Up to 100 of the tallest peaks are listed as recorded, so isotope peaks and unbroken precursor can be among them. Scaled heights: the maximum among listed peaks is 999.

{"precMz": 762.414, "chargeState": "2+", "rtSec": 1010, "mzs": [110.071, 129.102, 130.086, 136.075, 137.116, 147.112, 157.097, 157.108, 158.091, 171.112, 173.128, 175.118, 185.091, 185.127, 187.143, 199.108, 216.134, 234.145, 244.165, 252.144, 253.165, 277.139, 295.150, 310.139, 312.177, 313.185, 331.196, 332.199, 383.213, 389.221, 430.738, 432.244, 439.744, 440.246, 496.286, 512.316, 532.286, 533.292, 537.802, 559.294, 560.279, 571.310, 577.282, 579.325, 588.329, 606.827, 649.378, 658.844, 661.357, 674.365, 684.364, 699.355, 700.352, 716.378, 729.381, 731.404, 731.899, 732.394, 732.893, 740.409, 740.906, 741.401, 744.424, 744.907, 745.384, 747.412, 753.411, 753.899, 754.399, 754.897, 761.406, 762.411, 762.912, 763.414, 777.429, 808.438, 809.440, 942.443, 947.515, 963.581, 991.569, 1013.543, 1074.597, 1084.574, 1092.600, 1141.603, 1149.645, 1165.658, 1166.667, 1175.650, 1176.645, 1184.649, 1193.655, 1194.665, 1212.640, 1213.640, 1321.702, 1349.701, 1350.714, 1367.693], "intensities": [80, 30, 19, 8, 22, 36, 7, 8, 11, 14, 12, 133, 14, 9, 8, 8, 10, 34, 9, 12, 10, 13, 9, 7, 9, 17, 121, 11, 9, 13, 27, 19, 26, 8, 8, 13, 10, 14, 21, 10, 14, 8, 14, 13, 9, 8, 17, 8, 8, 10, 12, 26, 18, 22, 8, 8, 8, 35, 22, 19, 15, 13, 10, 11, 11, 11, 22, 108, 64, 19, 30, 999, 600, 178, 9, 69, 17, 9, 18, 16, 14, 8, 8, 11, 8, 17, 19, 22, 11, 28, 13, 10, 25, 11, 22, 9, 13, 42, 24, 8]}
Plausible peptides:
* [-17.0265]-QPTLHRPSIQAHR (firm, 99%)
Modifications: cyclisation to pyroglutamate on the N-terminus | Formula: C66H106N24O18 | Calculated mass: 1522.8117 Da | Protein: DNA-directed RNA polymerase I subunit RPA1 (POLR1A, O95602) | Protein positions: 553-565 | Organism: Homo sapiens | Observed mass: 1522.813 Da
Assignments: 762.411 p^2, 762.912 p^2 M+1, 763.414 p^2 M+2, 175.118 y1, 753.899 p-NH3^2, 110.071 immonium H, 808.438 y7, 754.399 p-NH3^2 M+1, 1349.701 b12, 699.355 b6-NH3, 1350.714 b12 M+1, 753.411 p-H2O^2, 1212.640 b11, 716.378 b6, 754.897 p-NH3^2 M+2, 947.515 y8-NH3, 700.352 b6-NH3 M+1, 809.440 y7 M+1, 313.185 internal IQA, 1141.603 b10, 560.279 b5, 1321.702 a12, 1084.574 y9-NH3, 158.091 y1-NH3, 1184.649 a11, 532.286 a5, 1213.640 b11 M+1, 383.213 y3, 295.150 y2-NH3, 312.177 y2, 1013.543 b9, 571.310 b10^2, 157.108 y1-H2O, 606.827 b11^2, 310.139 b3

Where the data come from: Sample source (organism): Homo sapiens. Sample details: strain: HEK293T; material: nuclear extract pull-down; extract: mononucleosome pull-down, in-gel digest; bait: H2AK119ub1 mononucleosome and unmodified H2A mononucleosome mixed. The enzyme used for digestion was trypsin. Acquisition details: instrument Q Exactive, fragmentation HCD.